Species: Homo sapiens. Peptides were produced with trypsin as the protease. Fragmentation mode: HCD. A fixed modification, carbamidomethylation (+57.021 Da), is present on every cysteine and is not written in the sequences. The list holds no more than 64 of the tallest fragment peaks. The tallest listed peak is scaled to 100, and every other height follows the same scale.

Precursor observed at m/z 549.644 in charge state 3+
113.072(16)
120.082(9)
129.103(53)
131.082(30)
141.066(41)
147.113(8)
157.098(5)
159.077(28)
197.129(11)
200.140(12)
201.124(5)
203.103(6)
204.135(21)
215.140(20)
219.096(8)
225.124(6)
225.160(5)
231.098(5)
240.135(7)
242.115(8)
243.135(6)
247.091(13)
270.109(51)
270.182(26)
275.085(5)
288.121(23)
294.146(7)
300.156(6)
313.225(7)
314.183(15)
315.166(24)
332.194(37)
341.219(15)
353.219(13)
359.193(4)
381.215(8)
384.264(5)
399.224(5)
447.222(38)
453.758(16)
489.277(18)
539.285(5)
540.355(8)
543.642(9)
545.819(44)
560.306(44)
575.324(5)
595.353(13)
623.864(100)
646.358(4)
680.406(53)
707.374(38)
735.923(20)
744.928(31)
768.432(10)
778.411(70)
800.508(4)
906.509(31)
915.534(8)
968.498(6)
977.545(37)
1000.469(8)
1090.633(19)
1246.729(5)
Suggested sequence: GTEIGVLAKAFIDQGK
How sure: very high, 99%
Calculated monoisotopic mass: 1645.9039 Da; Taxon: Homo sapiens; Neutral mass: 1645.910 Da; Stretches of unproven order: G1-T2
Peaks accounted for:
ion	m/z
F immonium	120.082
y1-18	129.103
a2	131.082
b2-18	141.066
y1	147.113
int(GV)	157.098
b2	159.077
int(AK)	200.140
int(TE-28)	203.103
y2	204.135
int(EI-28)	215.140
int(EI-18)	225.124
int(TE)	231.098
int(EI)	243.135
b3-18	270.109
int(IGV)	270.182
b3	288.121
int(EIG)	300.156
int(LAK)	313.225
y3-18	314.183
y3-17	315.166
y3	332.194
int(GVLA)	341.219
int(LAKA)	384.264
int(EIGV)	399.224
y4	447.222
y8(2+)	453.758
y9(2+)	489.277
b6-18	539.285
parent-18(3+)	543.642
y10(2+)	545.819
y5	560.306
y11(2+)	595.353
y12(2+)	623.864
y13(2+)	680.406
y6	707.374
y14-18(2+)	735.923
y14(2+)	744.928
y7	778.411
y8	906.509
y9	977.545
y10	1090.633
y12	1246.729